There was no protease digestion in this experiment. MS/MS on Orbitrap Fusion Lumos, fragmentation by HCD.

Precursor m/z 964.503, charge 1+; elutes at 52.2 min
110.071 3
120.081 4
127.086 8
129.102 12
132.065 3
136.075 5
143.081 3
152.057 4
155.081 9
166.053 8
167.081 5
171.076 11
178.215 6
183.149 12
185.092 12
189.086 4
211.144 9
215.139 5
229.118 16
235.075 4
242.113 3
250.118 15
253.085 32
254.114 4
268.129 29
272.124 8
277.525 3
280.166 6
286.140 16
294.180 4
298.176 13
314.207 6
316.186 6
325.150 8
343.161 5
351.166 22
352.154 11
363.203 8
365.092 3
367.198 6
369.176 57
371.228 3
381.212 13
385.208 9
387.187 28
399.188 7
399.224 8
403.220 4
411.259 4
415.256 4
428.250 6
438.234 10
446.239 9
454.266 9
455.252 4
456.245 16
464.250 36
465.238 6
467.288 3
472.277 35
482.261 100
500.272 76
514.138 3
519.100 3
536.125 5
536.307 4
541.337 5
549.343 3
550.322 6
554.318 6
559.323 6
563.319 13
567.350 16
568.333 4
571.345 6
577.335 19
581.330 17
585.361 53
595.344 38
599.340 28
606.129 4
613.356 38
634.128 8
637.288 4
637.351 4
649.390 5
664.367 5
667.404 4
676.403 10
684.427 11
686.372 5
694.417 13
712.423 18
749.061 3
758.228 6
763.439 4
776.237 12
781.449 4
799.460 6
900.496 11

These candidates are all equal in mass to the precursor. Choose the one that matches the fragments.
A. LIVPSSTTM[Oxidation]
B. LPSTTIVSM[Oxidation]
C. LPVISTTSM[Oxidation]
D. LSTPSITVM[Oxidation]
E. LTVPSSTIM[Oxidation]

It's B: LPSTTIVSM[Oxidation]. The number of matched b and y ions is 2 for A, 11 for B, 5 for C, 4 for D and 6 for E.

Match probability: 0.99
Fragment matches:
166.053 → y1+
183.149 → a2+
189.086 → y2-CH4SO+
211.144 → b2+
235.075 → y2-H2O+
253.085 → y2+
268.129 → int PST-H2O
286.140 → int PST
298.176 → b3+
314.207 → int TIV
316.186 → int TTI
352.154 → y3+
371.228 → a4+
381.212 → b4-H2O+
387.187 → int PSTT
399.224 → b4+
403.220 → int STTI
415.256 → int TTIV
465.238 → y4+
472.277 → a5+
482.261 → b5-H2O+
500.272 → b5+
585.361 → a6+
595.344 → b6-H2O+
599.340 → int PSTTIV
613.356 → b6+
684.427 → a7+
694.417 → b7-H2O+
712.423 → b7+
781.449 → b8-H2O+
799.460 → b8+